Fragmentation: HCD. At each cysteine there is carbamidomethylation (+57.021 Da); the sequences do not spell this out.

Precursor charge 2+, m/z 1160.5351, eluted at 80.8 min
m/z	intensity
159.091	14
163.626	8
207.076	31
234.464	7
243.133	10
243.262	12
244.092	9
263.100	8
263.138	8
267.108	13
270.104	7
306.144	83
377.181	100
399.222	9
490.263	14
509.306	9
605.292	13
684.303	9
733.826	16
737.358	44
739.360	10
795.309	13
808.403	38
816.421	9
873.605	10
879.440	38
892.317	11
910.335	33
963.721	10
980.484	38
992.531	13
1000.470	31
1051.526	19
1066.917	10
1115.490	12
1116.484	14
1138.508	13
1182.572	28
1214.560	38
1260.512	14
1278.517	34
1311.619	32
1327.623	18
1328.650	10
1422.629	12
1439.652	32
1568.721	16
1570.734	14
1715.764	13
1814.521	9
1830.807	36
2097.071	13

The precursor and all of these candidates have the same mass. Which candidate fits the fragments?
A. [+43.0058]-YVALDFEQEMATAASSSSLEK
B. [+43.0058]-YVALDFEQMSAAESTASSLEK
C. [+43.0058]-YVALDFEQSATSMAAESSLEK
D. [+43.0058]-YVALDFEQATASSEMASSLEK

[+43.0058]-YVALDFEQEMATAASSSSLEK, listed as A. The matched b and y ions number 17 for A, 10 for B, 10 for C and 10 for D.

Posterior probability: 99%
Explained peaks: 207.08 b1, 243.13 internal LE, 263.10 internal DF, 306.14 b2, 377.18 b3, 399.22 internal VALD, 490.26 b4, 605.29 b5, 737.36 y7, 808.40 y8, 879.44 y9, 980.48 y10, 1051.53 y11, 1138.51 b9, 1182.57 y12, 1311.62 y13, 1422.63 y14-NH3, 1439.65 y14, 1568.72 y15, 1715.76 y16, 1830.81 y17